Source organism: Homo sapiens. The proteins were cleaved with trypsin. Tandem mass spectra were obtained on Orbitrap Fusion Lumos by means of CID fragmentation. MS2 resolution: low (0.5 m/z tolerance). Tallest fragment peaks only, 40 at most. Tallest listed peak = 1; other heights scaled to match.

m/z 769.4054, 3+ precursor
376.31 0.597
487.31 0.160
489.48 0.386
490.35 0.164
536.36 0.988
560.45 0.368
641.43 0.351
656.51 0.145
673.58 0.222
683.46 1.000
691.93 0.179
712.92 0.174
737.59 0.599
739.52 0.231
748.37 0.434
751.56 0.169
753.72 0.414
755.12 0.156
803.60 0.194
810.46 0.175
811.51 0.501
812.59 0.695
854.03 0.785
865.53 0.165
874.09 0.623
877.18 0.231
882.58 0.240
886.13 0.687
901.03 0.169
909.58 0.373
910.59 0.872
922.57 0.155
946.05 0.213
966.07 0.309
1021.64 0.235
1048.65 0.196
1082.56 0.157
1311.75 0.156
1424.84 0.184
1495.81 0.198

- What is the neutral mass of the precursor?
  Taking the proton mass 1.00728 off the m/z and then multiplying by 3 gives 2305.194 Da.

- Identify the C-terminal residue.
  Lysine, symbol K.

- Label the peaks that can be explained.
  - 376.31: y1
- 536.36: y2
- 683.46: y3
- 811.51: y4
- 882.58: y5
- 753.72: y11++
- 810.46: y12++
- 854.03: y13++
- 910.59: y14++
- 946.05: y15++
- 487.31: b5
- 1311.75: b13
- 656.51: b13++
- 1424.84: b14
- 712.92: b14++
- 1495.81: b15
- 748.37: b15++
- 812.59: b16++
- 886.13: b17++
- 966.07: b18++
- 865.53: y5-NH3
- 1048.65: y7-H2O
- 739.52: b15-H2O++
- 803.60: b16-H2O++
- 877.18: b17-H2O++

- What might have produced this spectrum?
  ISNTAISISDHTALAQFC[+57.0215]K[+229.1629], secure

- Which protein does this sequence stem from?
  Trifunctional purine biosynthetic protein adenosine-3 (GART, P22102), residues 45 to 63.

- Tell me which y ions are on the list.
  y1, y2, y3, y4, y5, y11, y12, y13, y14 and y15.

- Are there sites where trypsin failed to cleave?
  No, none.

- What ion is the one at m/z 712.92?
  m/z 712.92 represents b14++, namely the first 14 residues (ISNTAISISDHTAL), charge 2+.